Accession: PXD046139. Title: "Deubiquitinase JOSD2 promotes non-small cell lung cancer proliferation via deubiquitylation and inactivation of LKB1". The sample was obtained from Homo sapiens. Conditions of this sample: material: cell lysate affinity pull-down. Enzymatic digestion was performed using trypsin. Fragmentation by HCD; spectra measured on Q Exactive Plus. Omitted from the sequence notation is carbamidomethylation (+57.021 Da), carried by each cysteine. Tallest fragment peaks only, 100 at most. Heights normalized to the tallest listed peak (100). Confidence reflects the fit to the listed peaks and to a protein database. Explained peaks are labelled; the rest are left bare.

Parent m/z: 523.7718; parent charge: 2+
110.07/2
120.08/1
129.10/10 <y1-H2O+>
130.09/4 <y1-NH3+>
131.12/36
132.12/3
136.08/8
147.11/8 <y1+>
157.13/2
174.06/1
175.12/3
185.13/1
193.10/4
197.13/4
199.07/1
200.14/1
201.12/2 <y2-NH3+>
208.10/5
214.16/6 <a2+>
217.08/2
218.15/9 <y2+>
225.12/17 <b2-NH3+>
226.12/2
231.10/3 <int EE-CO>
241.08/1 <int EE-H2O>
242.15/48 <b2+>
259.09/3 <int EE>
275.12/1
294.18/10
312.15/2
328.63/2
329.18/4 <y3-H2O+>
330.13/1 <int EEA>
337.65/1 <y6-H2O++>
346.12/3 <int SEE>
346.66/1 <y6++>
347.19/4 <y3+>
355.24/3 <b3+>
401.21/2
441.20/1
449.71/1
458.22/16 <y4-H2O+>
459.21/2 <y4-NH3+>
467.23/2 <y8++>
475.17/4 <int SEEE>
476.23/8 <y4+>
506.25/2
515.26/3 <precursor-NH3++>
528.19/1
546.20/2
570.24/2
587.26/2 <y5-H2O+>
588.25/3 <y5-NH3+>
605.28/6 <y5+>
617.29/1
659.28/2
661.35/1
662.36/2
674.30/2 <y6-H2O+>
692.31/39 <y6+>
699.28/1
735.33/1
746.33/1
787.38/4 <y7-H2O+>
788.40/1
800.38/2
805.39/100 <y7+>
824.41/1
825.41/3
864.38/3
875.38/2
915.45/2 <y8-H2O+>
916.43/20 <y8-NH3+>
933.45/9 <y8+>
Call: LQLSEEEAK
Match probability: 0.99
Other candidates: none in contention
Formula: C44H75N11O18 | Theoretical neutral mass: 1045.5292 Da | Error: -0.1 ppm